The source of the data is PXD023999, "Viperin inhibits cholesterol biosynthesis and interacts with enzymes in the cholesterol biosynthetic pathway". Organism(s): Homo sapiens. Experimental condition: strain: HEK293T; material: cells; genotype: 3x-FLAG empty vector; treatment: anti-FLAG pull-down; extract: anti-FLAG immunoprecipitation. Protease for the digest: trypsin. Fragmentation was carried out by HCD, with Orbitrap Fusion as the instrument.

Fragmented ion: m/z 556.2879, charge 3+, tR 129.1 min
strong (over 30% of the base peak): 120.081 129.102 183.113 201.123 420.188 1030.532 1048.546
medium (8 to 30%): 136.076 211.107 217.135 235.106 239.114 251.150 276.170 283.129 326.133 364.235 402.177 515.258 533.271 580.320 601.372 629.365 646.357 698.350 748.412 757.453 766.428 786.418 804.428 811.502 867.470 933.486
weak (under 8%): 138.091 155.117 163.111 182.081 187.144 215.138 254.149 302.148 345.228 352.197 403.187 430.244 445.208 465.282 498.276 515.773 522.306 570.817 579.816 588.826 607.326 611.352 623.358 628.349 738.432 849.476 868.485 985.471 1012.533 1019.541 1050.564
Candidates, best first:
- EVDFKPFGTLLHTY, 99%
Modifications: none | Calculated monoisotopic mass: 1665.8403 Da | Bond coverage: 8 of 13 | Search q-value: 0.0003 | Neutral mass: 1665.842 Da | Specificity: one end was not made by the enzyme
Interpreted peaks:
182.08	y1+ +Y
283.13	y2+ +T
420.19	y3+ +H
533.27	y4+ +L
646.36	y5+ +L
804.43	y7+ +GT
1048.55	y9+ +PF
588.83	y10++ +K
402.18	y3-H2O+
515.26	y4-H2O+
628.35	y5-H2O+
786.42	y7-H2O+
933.49	y8-H2O+
1030.53	y9-H2O+
515.77	y9-H2O++
579.82	y10-H2O++
211.11	b2-H2O+
326.13	b3-H2O+
698.35	b6-H2O+
201.12	a2+
187.14	TL-CO internal
215.14	TL internal
239.11	HT internal
251.15	LH internal
276.17	FK internal
302.15	PFG internal
352.20	LHT internal
364.24	LLH internal
430.24	KPFG internal
465.28	TLLH internal
629.37	PFGTLL internal
120.08	imm(F)
136.08	imm(Y)